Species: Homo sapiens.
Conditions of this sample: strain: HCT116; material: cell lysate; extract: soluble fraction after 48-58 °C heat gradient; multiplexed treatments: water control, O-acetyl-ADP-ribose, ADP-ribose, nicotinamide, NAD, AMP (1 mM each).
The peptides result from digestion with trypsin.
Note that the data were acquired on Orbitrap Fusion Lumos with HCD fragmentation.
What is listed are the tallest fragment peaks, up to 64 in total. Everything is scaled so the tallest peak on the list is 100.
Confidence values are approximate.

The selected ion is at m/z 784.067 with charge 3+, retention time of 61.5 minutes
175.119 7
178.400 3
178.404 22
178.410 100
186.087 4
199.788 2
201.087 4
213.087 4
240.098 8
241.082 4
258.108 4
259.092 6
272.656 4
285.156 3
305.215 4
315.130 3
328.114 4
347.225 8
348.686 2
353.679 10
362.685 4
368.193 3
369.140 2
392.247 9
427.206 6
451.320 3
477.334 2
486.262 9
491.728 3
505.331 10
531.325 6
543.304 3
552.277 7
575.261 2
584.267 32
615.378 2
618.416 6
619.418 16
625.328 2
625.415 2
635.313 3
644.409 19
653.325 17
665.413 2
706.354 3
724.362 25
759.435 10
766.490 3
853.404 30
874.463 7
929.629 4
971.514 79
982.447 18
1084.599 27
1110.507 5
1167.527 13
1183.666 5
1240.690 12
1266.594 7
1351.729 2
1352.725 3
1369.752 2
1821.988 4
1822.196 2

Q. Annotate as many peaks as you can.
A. 175.119 is y1, 186.087 is internal QG, 201.087 is internal AE, 213.087 is internal PD, 240.098 is internal EQ-H2O, 241.082 is internal EE-H2O, 258.108 is internal EQ, 259.092 is internal EE, 285.156 is internal QGV, 305.215 is intact tag, 315.130 is internal EQG, 328.114 is internal PDD, 392.247 is b1, 486.262 is y9++, 531.325 is y5, 552.277 is b2, 625.328 is a3, 635.313 is b3-H2O, 644.409 is y6, 653.325 is b3, 706.354 is b4-H2O, 724.362 is b4, 759.435 is y7, 853.404 is b5, 874.463 is y8, 971.514 is y9, 982.447 is b6, 1084.599 is y10, 1110.507 is b7, 1167.527 is b8, 1183.666 is y11, 1240.690 is y12, 1266.594 is b9, 1351.729 is y13-NH3, 1352.725 is y13-NH3 13C

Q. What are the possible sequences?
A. (tmtpro)-SC(cam)TAEEQGVLPDDLSGVIR
Estimated confidence: 99%

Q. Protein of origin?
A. Guanine nucleotide-binding protein G(i) subunit alpha-2 (GNAI2, P04899), residues 111 to 129.